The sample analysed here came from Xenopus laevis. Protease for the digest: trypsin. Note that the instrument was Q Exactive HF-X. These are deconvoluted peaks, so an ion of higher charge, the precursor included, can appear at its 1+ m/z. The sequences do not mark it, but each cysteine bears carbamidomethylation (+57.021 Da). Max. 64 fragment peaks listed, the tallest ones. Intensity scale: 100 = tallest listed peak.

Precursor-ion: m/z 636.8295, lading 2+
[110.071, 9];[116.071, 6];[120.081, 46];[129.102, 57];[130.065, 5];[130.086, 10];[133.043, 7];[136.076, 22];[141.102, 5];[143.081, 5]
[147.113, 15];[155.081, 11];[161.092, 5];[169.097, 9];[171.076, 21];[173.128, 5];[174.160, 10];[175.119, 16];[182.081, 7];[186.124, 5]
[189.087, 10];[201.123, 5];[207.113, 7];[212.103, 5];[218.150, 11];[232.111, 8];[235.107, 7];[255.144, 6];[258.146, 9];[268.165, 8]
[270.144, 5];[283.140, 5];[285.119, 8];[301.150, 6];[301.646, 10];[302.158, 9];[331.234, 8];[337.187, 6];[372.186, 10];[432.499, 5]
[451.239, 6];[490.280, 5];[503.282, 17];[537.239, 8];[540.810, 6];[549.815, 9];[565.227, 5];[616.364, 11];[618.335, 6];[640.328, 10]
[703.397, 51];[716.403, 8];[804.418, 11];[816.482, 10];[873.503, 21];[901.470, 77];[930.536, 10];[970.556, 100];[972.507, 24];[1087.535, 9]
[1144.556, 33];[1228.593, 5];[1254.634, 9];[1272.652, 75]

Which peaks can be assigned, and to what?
[(901.470, "y7"), (1272.652, "precursor"), (1144.556, "y10"), (972.507, "y8"), (175.119, "y1"), (804.418, "y6"), (372.186, "b4"), (1087.535, "y9"), (169.097, "b2-NH3"), (618.335, "y5"), (451.239, "y7^2"), (301.150, "b3"), (283.140, "b3-H2O"), (186.124, "b2"), (490.280, "y4")]

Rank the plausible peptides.
KGDAPWQAMLR
How sure: firm

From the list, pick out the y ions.
y1, y4, y5, y6, y7, y8, y9 and y10.